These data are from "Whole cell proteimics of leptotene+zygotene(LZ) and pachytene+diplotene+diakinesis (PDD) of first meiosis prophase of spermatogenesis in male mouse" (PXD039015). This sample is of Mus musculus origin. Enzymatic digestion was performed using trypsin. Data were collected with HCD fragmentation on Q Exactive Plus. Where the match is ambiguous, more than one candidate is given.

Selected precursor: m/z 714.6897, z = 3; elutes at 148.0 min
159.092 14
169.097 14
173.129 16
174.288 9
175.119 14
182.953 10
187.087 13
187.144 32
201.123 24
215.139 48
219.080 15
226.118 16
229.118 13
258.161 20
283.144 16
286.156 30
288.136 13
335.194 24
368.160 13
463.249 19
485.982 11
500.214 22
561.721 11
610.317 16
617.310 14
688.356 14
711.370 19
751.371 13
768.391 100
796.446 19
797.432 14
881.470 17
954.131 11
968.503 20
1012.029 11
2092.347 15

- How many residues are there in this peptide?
  Residue count: 19.

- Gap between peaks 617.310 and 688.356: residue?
  Measured gap 71.046 versus residue mass 71.037: a match to alanine (A).

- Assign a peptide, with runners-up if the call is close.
  VWSMLADLEESLGTFQSTK
Certainty: 0.99

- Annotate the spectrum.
  335.194 (y3); 463.249 (y4); 610.317 (y5); 711.370 (y6); 768.391 (y7); 881.470 (y8); 968.503 (y9); 286.156 (b2); 617.310 (b5); 688.356 (b6); 159.092 (y3-H2O^2); 751.371 (y7-NH3); 258.161 (a2); 173.129 (internal-SL-CO); 201.123 (internal-SL); 219.080 (internal-SM); 229.118 (internal-DL)

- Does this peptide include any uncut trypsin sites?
  None.

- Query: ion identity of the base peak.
  The ion observed at m/z 768.391 is y7. It represents the last 7 residues (GTFQSTK), charge 1+.

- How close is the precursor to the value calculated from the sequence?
  The calculated m/z is 714.6856, so the error is +5.7 ppm.